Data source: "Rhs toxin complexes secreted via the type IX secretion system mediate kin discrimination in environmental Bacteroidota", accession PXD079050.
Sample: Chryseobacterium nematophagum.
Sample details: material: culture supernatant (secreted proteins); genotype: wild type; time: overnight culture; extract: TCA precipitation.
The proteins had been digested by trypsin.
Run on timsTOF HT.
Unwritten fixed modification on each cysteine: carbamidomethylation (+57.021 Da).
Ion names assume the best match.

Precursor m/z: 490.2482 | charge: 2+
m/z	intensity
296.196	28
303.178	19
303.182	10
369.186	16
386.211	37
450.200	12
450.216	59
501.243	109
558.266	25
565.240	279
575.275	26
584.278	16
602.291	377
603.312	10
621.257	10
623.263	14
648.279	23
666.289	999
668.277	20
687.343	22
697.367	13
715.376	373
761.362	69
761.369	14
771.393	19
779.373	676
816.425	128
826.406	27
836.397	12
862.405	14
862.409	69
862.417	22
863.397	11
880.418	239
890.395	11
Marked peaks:
296.20 → b3-H2O+
303.18 → y3+
450.22 → y4+
501.24 → y5-CH4SO+
565.24 → y5+
602.29 → y6-CH4SO+
648.28 → y6-H2O+
666.29 → y6+
715.38 → y7-CH4SO+
761.36 → y7-H2O+
779.37 → y7+
816.43 → y8-CH4SO+
862.41 → y8-H2O+
863.40 → y8-NH3+
880.42 → y8+
Best candidate: VTITDM[Oxidation]AGR
Confidence: secure, 99%
Alternatives: -
Chemical formula: C39H70N12O15S; Precursor mass error: +1.4 ppm; Cleavages seen: 6 of 8; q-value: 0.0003; Order not fixed by the main ion series: A7-R9